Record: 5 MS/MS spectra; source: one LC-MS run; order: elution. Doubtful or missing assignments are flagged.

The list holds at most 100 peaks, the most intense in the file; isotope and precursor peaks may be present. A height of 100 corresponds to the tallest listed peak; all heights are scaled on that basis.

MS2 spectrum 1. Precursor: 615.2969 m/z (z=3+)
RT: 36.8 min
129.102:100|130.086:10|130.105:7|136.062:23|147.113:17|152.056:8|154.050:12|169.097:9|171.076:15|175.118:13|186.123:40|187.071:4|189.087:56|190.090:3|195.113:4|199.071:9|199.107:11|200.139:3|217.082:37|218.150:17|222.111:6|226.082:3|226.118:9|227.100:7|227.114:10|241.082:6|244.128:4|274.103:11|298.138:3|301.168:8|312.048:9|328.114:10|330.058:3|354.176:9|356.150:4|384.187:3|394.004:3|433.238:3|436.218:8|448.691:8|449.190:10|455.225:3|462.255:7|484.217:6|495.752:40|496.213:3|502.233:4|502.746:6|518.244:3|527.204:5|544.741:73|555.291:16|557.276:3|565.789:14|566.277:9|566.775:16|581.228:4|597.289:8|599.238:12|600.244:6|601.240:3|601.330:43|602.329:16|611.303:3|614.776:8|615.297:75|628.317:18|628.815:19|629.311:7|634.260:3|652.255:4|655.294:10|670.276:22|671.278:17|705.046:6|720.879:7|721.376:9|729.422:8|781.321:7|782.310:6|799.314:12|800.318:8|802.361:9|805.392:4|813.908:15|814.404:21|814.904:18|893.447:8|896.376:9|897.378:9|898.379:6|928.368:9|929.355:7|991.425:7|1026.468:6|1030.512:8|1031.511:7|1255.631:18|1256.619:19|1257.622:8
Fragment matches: y1 = 147.113, y2 = 218.150, y4 = 433.238, y6 = 601.330, y6 2+ = 301.168, y7 = 729.422, y10 = 1030.512, y12 = 1255.631, y12 2+ = 628.317, y14 2+ = 720.879, y16 2+ = 813.908, b2 = 217.082, b3 = 274.103, y1-H2O = 129.102, y1-NH3 = 130.086, y2-H2O = 200.139, y5-NH3 2+ = 244.128, y16-NH3 2+ = 805.392, b2-H2O = 199.071, a2 = 189.087, int(PASQ) = 384.187, int(PASQA) = 455.225, y1-H2O isotope = 130.105, a2 isotope = 190.090, y6 isotope = 602.329, y12 2+ isotope = 628.815, y12 2+ 2nd isotope = 629.311, y14 2+ isotope = 721.376, y16 2+ isotope = 814.404, y16 2+ 2nd isotope = 814.904, y10 isotope = 1031.511
Leading candidate: SEGEGKPQGEDKPASQAK at M+1, 90%

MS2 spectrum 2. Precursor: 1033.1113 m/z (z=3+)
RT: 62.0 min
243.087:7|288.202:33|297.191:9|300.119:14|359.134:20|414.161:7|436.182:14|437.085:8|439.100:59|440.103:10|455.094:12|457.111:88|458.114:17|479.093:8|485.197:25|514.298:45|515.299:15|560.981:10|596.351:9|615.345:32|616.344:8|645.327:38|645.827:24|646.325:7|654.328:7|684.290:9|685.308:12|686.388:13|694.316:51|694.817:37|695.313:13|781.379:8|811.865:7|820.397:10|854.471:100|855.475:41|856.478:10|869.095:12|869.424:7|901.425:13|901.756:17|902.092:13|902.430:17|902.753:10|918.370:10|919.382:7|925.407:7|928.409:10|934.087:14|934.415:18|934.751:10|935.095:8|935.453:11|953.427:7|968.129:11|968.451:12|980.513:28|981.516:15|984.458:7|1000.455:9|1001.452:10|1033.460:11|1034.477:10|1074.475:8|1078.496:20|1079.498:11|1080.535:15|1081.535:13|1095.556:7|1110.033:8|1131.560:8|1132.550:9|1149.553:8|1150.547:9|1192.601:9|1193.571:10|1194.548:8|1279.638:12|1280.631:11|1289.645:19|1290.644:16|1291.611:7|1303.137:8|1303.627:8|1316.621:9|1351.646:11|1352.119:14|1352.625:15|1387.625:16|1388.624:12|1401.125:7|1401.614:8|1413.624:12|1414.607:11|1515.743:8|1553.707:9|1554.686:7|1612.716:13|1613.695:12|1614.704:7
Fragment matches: y2 = 288.202, y4 = 514.298, y5 = 615.345, y6 = 686.388, y8 = 854.471, y10 = 1078.496, y13 = 1387.625, y13 2+ = 694.316, b7 = 684.290, b13 = 1279.638, y10-H3PO4 = 980.513, y12-H3PO4 = 1192.601, y13-H3PO4 = 1289.645, y13-H3PO4 2+ = 645.327, y13-H2O 2+ = 685.308, y15-H3PO4 = 1553.707, y20-H3PO4 2+ = 1074.475, b16-H3PO4 = 1612.716, parent-H3PO4 3+ = 1000.455, int(PAK) = 297.191, int(PSD) = 300.119, int(PSDN) = 414.161, int(PSDNA) = 485.197, int(PAKGNK) = 596.351, y4 isotope = 515.299, y5 isotope = 616.344, y13-H3PO4 2+ isotope = 645.827, y13-H3PO4 2+ 2nd isotope = 646.325, y13 2+ isotope = 694.817, y13 2+ 2nd isotope = 695.313, y8 isotope = 855.475, y8 2nd isotope = 856.478, y10-H3PO4 isotope = 981.516, y10 isotope = 1079.498, b13 isotope = 1280.631, y13-H3PO4 isotope = 1290.644, y13 isotope = 1388.624
Leading candidate: AQPSDNAPAKGNKS(ph)PS(ph)PPDGS(ph)PAATPEIR, 95%
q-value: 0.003

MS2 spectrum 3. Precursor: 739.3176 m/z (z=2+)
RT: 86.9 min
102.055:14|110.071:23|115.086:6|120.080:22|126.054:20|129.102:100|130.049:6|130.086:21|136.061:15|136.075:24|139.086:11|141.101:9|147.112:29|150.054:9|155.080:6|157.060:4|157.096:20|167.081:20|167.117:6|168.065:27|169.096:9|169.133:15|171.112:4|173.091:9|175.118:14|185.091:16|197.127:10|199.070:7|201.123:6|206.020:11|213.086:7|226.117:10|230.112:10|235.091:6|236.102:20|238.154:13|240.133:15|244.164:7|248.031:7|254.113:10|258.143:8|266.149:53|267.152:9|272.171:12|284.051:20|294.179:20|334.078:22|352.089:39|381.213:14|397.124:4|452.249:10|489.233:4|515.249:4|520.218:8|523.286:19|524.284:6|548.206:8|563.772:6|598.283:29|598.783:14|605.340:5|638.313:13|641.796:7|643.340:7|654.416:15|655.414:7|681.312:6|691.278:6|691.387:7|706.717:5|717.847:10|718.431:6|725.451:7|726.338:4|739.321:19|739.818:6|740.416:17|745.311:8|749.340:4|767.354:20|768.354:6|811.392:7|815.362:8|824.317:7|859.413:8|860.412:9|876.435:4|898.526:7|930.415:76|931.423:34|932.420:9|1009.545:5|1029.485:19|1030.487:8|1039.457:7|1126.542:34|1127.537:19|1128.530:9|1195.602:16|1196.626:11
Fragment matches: y1 = 147.112, y2 = 294.179, y3 = 381.213, y4 = 452.249, y5 = 523.286, y6 = 638.313, y7 = 767.354, y8 = 930.415, y9 = 1029.485, y9 2+ = 515.249, y10 = 1126.542, y10 2+ = 563.772, b2 = 185.091, b3 = 352.089, b5 = 548.206, y1-H2O = 129.102, y1-NH3 = 130.086, y7-H2O = 749.340, y11-H3PO4 2+ = 598.283, y12-H3PO4 2+ = 641.796, b2-H2O = 167.081, b3-H3PO4 = 254.113, b3-H2O = 334.078, a2 = 157.096, a5 = 520.218, int(PV-CO) = 169.133, int(PV) = 197.127, int(AAS) = 230.112, int(PVYE) = 489.233, immonium E = 102.055, immonium F = 120.080, immonium Y = 136.075, y11-H3PO4 2+ isotope = 598.783, y7 isotope = 768.354, y8 isotope = 931.423, y8 2nd isotope = 932.420, y9 isotope = 1030.487, y10 isotope = 1127.537
Leading candidate: PSS(ph)PVYEDAASFK, 99%
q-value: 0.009; Species: Macaca mulatta; Cleavage: one end was not made by the enzyme

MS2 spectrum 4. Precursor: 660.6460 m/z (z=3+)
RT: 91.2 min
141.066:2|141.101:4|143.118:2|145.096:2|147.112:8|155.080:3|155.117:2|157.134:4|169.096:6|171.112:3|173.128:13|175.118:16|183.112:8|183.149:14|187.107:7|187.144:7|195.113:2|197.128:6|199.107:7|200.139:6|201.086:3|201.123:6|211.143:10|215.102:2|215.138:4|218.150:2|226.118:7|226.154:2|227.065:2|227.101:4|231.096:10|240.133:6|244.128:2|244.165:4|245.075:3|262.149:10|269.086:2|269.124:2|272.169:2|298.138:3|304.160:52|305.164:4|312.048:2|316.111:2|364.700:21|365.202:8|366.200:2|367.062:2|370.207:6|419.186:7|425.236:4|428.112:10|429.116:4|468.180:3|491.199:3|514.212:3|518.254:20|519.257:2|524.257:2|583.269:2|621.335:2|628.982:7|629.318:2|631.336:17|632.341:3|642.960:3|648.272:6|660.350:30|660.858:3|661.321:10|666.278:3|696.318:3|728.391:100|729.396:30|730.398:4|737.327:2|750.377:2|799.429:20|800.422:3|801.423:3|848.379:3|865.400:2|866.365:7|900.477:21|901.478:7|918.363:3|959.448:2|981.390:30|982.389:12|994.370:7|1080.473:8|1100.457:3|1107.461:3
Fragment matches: y1 = 175.118, y2 = 304.160, y3 = 419.186, y4 = 518.254, y5 = 631.336, y6 = 728.391, y6 2+ = 364.700, y7 = 799.429, y8 = 900.477, b2 = 200.139, b4 = 468.180, b6 = 666.278, b7 = 737.327, b8 = 866.365, b9 = 981.390, b9 2+ = 491.199, b2-NH3 = 183.112, b4-H3PO4 = 370.207, b6-H2O = 648.272, int(AP-CO) = 141.101, int(AP) = 169.096, int(PT-CO) = 171.112, int(VT-CO) = 173.128, int(PL-CO) = 183.149, int(DV-CO) = 187.107, int(PT) = 199.107, int(AE) = 201.086, int(VT) = 201.123, int(PL) = 211.143, int(DV) = 215.102, int(ED-H2O) = 227.065, int(ED) = 245.075, int(AED) = 316.111, int(PLVD) = 425.236, int(PTAED) = 514.212, y2 isotope = 305.164, y6 2+ isotope = 365.202, y4 isotope = 519.257, y5 isotope = 632.341, y6 isotope = 729.396, y6 2nd isotope = 730.398, y8 isotope = 901.478, b9 isotope = 982.389
Leading candidate: AKST(ph)PTAEDVTAPLVDER, 60% or AKS(ph)TPTAEDVTAPLVDER, 40%
Localization is not certain.

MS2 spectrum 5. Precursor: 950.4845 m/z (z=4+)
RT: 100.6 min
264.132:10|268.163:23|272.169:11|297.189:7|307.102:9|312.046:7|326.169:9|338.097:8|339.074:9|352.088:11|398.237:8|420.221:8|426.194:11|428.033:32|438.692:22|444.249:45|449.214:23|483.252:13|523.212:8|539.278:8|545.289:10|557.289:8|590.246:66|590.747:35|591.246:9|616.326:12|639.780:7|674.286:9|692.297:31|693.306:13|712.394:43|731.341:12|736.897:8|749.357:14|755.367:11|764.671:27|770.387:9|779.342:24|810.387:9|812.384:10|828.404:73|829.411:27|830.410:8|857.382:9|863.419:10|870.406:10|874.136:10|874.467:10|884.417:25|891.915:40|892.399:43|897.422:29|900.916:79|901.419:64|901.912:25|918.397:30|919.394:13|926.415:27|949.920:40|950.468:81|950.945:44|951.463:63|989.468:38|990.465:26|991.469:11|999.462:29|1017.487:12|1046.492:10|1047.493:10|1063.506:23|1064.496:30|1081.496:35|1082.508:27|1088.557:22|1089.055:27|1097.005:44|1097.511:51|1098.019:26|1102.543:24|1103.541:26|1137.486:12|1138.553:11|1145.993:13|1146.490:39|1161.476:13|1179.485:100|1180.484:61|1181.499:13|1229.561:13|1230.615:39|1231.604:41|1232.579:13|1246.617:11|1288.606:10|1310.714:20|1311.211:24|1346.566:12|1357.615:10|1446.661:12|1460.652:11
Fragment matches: y5 = 545.289, y6 = 616.326, y8 = 828.404, y11 = 1179.485, y11 2+ = 590.246, y12 2+ = 639.780, b4 = 398.237, b7 = 712.394, y8-H2O = 810.387, y9-H3PO4 = 897.422, y9-H3PO4 2+ = 449.214, y11-H2O = 1161.476, int(PAV) = 268.163, int(PAK) = 297.189, int(PSS(ph)) = 352.088, int(PAKAD) = 483.252, y11 2+ isotope = 590.747, y11 2+ 2nd isotope = 591.246, y8 isotope = 829.411, y8 2nd isotope = 830.410, y11 isotope = 1180.484
Leading candidate: KTPAKADPALLNNHSNLKPAPTAPAVPSS(ph)PDATPEAK at M+2, 85%
Species: Macaca mulatta

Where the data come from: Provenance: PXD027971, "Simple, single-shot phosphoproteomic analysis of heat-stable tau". The study's record names Macaca mulatta and Rattus norvegicus. The study develops an antibody-free, single-shot LC-MS/MS method to profile phosphorylation across the whole heat-stable tau protein, first in young versus aged rat frontal cortex and then in rhesus macaque prefrontal cortex. Macaques of different ages, young (<18 years) and aged (>18 years), including an aged animal with known low tau phosphorylation, were analysed. Each sample was run as total lysate and after TiO2 phosphopeptide enrichment, using either DTT or TCEP reduction. The sample: material: dorsolateral prefrontal cortex; time: 25.3 years of age; age group: aged; extract: heat-stable fraction, TiO2 phosphopeptide enrichment. The sample was digested using trypsin. The measurements were made on Q Exactive.